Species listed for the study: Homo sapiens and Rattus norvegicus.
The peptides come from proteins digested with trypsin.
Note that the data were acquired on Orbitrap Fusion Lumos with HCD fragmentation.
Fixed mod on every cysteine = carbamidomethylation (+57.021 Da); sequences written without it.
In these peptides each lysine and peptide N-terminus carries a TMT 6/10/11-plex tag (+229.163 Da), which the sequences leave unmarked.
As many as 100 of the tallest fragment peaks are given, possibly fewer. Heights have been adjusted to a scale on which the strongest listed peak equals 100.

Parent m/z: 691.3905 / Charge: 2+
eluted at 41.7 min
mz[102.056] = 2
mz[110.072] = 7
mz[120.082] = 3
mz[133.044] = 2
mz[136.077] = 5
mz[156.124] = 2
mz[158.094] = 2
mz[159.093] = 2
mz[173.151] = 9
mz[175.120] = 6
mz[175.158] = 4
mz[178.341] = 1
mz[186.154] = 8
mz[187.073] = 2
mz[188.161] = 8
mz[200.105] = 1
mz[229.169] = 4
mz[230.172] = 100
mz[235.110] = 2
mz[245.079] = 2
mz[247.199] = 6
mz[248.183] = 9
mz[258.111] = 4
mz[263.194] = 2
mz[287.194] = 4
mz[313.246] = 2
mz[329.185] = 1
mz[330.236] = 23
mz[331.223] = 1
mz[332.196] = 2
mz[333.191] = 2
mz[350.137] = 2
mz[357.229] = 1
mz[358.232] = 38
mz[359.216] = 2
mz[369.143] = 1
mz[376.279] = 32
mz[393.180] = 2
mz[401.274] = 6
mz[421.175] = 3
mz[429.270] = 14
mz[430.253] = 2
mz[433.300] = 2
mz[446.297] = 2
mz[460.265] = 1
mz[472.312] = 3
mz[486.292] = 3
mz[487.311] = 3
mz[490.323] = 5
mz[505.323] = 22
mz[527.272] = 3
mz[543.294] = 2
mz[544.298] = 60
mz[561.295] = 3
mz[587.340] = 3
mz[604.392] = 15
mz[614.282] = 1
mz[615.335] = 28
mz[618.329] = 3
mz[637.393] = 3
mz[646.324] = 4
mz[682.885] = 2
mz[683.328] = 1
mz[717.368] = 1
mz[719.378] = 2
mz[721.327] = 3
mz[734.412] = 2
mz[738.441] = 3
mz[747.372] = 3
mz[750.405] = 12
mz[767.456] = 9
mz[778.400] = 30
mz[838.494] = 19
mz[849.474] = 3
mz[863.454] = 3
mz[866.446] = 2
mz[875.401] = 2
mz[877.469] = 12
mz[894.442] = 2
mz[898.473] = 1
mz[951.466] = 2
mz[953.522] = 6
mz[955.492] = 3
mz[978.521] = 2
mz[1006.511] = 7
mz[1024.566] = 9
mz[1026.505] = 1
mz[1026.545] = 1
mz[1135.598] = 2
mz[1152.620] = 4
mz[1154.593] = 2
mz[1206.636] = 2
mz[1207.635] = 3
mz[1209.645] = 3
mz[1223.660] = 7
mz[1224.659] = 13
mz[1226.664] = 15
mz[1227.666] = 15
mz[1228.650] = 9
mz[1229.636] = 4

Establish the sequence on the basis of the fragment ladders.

Precursor (2+) at m/z 691.3905: neutral mass 1380.766 Da.

Stepping through the y ions from the C-terminus, beginning from water plus a proton (19.018):
y1 376.279: +357.261 = K(+229.16)
y2 505.323: +129.044 = E
y3 604.392: +99.069 = V
y4 767.456: +163.064 = Y
y5 838.494: +71.038 = A
y6 953.522: +115.028 = D
y7 1024.566: +71.044 = A
Difference between MH+ and the last y ion: 357.21 = Q with the terminal +229.16

b series from the N-terminal end, starting value H+ (1.007):
b1 358.232: +357.225 = Q with the terminal +229.16
b2 429.270: +71.038 = A
b3 544.298: +115.028 = D
b4 615.335: +71.037 = A
b5 778.400: +163.065 = Y
b6 877.469: +99.069 = V
b7 1006.511: +129.042 = E
MH+ less water exceeds the last b ion by 357.25, corresponding to K(+229.16)

The spectrum matches QADAYVEK, whose calculated mass is 1380.765 Da.

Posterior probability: 0.99
Annotation: 230.172 [whole tag]; 544.298 [b3]; 358.232 [b1]; 376.279 [y1]; 778.400 [b5]; 615.335 [b4]; 330.236 [a1]; 505.323 [y2]; 838.494 [y5]; 604.392 [y3]; 429.270 [b2]; 750.405 [a5]; 877.469 [b6]; 767.456 [y4]; 1024.566 [y7]; 1006.511 [b7]; 401.274 [a2]; 953.522 [y6]; 136.077 [immonium Y]; 258.111 [internal ADA]; 849.474 [a6]; 487.311 [y2-H2O]; 587.340 [a4]; 421.175 [internal ADAY]; 527.272 [b3-NH3]; 682.885 [prec-NH3²⁺]; 235.110 [internal AY]; 187.073 [internal AD]; 350.137 [internal DAY]; 978.521 [a7]; 102.056 [immonium E]